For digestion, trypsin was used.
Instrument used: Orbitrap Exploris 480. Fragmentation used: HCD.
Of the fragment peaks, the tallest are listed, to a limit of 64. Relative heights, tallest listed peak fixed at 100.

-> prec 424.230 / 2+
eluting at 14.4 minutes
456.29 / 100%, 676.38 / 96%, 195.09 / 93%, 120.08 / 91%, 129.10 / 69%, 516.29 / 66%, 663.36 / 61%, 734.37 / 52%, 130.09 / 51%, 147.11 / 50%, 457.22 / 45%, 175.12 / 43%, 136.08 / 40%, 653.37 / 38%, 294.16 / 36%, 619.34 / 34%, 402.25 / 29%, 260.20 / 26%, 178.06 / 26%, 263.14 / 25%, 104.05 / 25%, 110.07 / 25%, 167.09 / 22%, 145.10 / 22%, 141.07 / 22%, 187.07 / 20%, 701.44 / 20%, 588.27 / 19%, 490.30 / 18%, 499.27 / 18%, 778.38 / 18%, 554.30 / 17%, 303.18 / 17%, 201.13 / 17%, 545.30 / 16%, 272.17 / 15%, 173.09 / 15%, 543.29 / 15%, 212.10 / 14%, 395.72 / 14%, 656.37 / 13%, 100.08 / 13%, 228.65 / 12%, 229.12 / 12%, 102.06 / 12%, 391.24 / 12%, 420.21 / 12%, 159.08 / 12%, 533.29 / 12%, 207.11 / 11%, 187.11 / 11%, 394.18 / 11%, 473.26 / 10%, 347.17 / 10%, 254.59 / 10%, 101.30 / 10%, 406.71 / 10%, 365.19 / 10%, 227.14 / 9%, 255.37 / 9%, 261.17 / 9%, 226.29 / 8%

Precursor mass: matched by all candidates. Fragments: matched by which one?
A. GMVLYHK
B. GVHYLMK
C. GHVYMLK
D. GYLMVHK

C
b and y ions matched to peaks: 2 for A, 6 for B, 10 for C and 2 for D.

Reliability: near certain, 99%
Annotation:
immonium M	104.05
immonium H	110.07
y1-H2O	129.10
y1-NH3	130.09
immonium Y	136.08
y1	147.11
a2	167.09
b2	195.09
y2	260.20
b3	294.16
y3	391.24
int VYM	394.18
y6(2+)	395.72
b4	457.22
y4	554.30
b5	588.27
y5	653.37